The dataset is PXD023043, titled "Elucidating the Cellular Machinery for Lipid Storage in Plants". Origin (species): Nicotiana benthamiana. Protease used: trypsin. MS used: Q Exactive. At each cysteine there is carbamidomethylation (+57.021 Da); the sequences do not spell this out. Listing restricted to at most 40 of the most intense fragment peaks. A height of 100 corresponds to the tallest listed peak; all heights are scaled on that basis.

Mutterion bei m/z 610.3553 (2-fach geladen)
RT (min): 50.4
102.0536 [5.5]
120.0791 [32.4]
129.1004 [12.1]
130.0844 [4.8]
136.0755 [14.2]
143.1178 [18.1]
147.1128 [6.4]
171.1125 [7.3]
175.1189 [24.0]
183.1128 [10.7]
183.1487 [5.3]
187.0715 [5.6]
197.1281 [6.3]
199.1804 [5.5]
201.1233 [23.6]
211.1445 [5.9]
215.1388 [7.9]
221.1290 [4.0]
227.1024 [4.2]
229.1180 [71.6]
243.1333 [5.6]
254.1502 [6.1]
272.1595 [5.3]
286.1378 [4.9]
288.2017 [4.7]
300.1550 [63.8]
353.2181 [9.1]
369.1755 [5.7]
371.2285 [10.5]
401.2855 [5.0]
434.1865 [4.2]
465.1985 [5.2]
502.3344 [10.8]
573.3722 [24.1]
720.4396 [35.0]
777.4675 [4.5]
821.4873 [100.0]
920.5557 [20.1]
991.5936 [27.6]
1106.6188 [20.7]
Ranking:
1. IDAVTFATLIR	near certain
Modified residues: none; Monoisotopic mass: 1218.6972 Da; Precursor mass error: -1.0 ppm; Intensity explained: 80%; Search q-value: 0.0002; Observed mass: 1218.696 Da; Residues whose order the peaks leave open: none
Peak annotations:
y7 821.4873
b2 229.1180
b3 300.1550
y6 720.4396
Imm-F 120.0791
y9 991.5936
y5 573.3722
y1 175.1189
a2 201.1233
y10 1106.6188
y8 920.5557
AV-CO internal 143.1178
y4 502.3344
TL internal 215.1388
AV internal 171.1125
TL-H2O internal 197.1281
DA internal 187.0715
a3 272.1595
y3 401.2855
DAV internal 286.1378
y2 288.2017